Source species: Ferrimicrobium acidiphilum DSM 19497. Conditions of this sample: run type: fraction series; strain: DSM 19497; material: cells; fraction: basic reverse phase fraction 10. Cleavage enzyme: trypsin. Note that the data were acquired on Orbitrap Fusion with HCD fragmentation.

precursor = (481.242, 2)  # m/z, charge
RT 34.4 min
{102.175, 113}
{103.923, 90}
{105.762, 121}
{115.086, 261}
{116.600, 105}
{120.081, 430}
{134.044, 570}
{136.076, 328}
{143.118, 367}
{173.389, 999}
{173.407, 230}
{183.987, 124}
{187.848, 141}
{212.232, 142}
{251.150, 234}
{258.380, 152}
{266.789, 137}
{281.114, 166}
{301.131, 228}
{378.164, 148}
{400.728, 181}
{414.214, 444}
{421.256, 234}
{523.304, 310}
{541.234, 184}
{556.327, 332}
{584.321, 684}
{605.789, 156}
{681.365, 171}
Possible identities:
1) GLIHYPFD, strong
PTMs: none | Backbone bonds with an ion: 4 of 7 | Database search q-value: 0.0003 | Source protein: Aspartate-proton symporter (yveA1, A0A0D8FWH4) | Position in protein: 492-499 | Order not shown by the fragments: G1-H4
Assigned peaks: 584.321 b5, 134.044 y1, 414.214 int IHY, 120.081 Imm-F, 143.118 a2, 556.327 a5, 136.076 Imm-Y, 251.150 int IH, 421.256 b4, 301.131 int HY, 541.234 y4, 681.365 b6, 281.114 y2, 378.164 y3